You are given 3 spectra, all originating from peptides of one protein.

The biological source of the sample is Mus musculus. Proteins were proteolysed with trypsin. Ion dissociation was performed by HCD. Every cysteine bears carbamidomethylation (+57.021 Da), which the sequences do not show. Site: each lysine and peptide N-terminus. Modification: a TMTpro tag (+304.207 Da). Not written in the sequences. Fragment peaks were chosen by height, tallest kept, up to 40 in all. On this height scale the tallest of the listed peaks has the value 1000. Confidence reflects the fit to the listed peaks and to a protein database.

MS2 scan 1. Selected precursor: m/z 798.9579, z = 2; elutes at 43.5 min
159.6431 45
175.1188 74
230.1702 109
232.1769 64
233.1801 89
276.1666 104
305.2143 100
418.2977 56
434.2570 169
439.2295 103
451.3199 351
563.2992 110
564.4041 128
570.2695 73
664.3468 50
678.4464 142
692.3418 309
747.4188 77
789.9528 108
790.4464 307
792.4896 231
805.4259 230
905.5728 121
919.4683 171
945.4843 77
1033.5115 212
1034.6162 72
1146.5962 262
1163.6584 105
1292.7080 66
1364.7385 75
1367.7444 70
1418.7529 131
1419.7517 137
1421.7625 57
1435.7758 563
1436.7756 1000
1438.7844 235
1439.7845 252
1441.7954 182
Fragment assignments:
451.3199  y(1)
564.4041  y(2)
678.4464  y(3)
792.4896  y(4)
905.5728  y(5)
1034.6162  y(6)
1163.6584  y(7)
434.2570  b(1)
563.2992  b(2)
692.3418  b(3)
805.4259  b(4)
919.4683  b(5)
1033.5115  b(6)
1146.5962  b(7)
664.3468  a(3)
789.9528  precursor-H2O^2
790.4464  precursor-NH3^2
305.2143  intact tag
Suggested sequence: EEEINNLK
Certainty: 99%
Runners-up: none found

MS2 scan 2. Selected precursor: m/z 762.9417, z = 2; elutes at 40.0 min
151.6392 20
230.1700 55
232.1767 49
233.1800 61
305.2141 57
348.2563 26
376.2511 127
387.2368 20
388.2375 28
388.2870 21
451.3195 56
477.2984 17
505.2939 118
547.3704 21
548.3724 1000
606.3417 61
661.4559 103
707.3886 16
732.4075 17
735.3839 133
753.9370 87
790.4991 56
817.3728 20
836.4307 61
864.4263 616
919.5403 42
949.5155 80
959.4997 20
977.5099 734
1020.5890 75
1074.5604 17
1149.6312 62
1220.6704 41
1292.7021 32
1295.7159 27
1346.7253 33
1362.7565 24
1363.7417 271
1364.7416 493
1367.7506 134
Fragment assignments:
451.3195  y(1)
548.3724  y(2)
661.4559  y(3)
790.4991  y(4)
919.5403  y(5)
1020.5890  y(6)
1149.6312  y(7)
376.2511  b(1)
505.2939  b(2)
606.3417  b(3)
735.3839  b(4)
864.4263  b(5)
977.5099  b(6)
1074.5604  b(7)
387.2368  y(4)-NH3^2
959.4997  b(6)-H2O
348.2563  a(1)
477.2984  a(2)
707.3886  a(4)
836.4307  a(5)
949.5155  a(6)
753.9370  precursor-H2O^2
305.2141  intact tag
Suggested sequence: AETEEIPK
Certainty: 99%
Runners-up: none found

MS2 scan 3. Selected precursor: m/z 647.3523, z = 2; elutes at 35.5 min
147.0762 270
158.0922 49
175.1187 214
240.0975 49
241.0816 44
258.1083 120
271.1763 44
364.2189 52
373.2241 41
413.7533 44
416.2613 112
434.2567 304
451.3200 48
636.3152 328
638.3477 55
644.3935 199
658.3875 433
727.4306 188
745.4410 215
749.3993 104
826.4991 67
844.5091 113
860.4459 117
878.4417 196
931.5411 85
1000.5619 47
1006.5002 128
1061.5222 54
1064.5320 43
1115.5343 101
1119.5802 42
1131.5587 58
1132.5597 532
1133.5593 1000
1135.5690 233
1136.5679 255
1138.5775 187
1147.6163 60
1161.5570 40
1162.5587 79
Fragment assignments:
175.1187  y(1)
416.2613  y(3)
658.3875  y(5)
860.4459  y(7)
434.2567  b(1)
636.3152  b(3)
749.3993  b(4)
878.4417  b(5)
1006.5002  b(6)
1119.5802  b(7)
158.0922  y(1)-NH3
271.1763  y(2)-NH3
638.3477  precursor-H2O^2
Suggested sequence: ESDIEQLR
Certainty: 99%
Runners-up: none found

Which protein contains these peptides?
Rho-associated protein kinase 1 (Rock1, P70335).

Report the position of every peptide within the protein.
EEEINNLK (978-985), ESDIEQLR (1084-1091), AETEEIPK (1187-1194).

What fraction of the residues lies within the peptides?
24 of 1354 residues (2%).